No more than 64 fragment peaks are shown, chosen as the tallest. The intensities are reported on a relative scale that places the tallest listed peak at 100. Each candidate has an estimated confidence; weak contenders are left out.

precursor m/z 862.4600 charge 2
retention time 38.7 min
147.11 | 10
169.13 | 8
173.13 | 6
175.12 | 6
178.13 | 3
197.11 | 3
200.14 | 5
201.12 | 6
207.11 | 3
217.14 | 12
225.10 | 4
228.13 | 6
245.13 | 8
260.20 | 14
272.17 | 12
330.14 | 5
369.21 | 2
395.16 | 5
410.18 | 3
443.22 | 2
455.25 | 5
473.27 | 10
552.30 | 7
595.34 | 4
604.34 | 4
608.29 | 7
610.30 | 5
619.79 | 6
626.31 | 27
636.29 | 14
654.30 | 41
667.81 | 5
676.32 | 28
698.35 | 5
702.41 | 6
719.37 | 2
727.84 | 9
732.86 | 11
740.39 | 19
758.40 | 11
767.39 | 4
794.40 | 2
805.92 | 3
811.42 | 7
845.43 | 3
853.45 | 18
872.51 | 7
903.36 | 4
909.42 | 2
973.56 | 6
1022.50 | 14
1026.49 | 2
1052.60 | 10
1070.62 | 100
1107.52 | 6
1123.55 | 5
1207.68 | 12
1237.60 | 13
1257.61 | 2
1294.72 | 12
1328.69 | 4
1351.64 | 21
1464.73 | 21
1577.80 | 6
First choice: LMGQSHPTGLTNNLLK
Confidence: 0.99
Modifications: none; Theoretical neutral mass: 1722.9087 Da; Intensity explained: 76%; Bonds covered: 14 of 15
Annotation: 147.11: y1, 200.14: int(NL-CO), 217.14: a2, 225.10: int(SH), 228.13: int(NL), 245.13: b2, 260.20: y2, 330.14: int(TNN), 369.21: int(PTGL), 443.22: int(LTNN), 595.34: y11-H2O(2+), 604.34: y11(2+), 610.30: b12-H2O(2+), 626.31: a6, 636.29: b6-H2O, 654.30: b6, 667.81: b13-NH3(2+), 676.32: b13(2+), 702.41: y6, 732.86: b14(2+), 740.39: y14(2+), 805.92: y15(2+), 853.45: parent-H2O(2+), 872.51: y8, 909.42: b9, 973.56: y9, 1022.50: b10, 1052.60: y10-H2O, 1070.62: y10, 1123.55: b11, 1207.68: y11, 1237.60: b12, 1294.72: y12, 1351.64: b13, 1464.73: b14, 1577.80: b15

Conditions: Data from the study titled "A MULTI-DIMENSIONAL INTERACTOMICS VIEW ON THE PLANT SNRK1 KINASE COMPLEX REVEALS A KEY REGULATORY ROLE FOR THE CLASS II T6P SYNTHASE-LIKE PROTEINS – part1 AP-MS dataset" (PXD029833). The biological source of the sample is Arabidopsis thaliana. enzyme=trypsin.